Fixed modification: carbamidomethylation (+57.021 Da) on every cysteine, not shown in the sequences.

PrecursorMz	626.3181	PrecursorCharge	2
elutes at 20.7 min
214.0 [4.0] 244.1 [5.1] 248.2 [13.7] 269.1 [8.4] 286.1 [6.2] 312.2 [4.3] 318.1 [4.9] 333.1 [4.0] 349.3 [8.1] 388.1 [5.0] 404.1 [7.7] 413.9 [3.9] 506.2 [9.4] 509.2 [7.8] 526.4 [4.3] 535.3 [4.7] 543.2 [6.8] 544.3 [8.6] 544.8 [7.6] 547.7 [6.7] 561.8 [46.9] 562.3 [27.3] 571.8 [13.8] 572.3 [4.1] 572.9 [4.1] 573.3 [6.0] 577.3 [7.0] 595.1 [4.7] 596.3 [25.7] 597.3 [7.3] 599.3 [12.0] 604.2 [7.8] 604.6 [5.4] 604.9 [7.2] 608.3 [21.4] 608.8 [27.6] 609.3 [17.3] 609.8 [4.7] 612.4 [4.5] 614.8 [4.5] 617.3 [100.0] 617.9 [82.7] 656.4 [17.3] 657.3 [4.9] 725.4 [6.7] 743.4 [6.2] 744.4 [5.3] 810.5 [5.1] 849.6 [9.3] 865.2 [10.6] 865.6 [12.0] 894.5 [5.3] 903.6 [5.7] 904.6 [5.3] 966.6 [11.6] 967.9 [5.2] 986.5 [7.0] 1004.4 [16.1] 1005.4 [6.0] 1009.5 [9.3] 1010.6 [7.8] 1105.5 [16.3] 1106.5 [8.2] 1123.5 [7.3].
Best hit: ERGVTISCTTK
Confidence: 99%
Mods: only the fixed ones | Formula: C50H90N16O19S | Theoretical neutral mass: 1250.6289 Da | Intensity explained: 45% | Source protein: Tr-type G domain-containing protein (AB1Y20_019518, A0AB34JRC3) | Residues: 70-80 | Precursor neutral mass: 1250.622 Da
Identified fragments: y2 (248.2), y3 (349.3), y4 (509.2), y5 (596.3), y7 (810.5), y9 (966.6), y10 2+ (561.8), b2 (286.1), b5 (543.2), b6 (656.4), b7 (743.4), b8 (903.6), b9 (1004.4), b10 (1105.5), b2-NH3 (269.1), b7-H2O (725.4), b9-H2O (986.5), p-H2O 2+ (617.3), y5 isotope (597.3), b6 isotope (657.3), b9 isotope (1005.4), b10 isotope (1106.5)

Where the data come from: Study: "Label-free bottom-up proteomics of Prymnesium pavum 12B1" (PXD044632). organism=Prymnesium parvum. The sample: strain: 12B1; material: lyophilized cell pellet; extract: tryptic peptides (urea/SDS lysate). The digesting enzyme was trypsin. Acquired on Orbitrap Fusion with CID. Fragment tolerance: 0.5 m/z.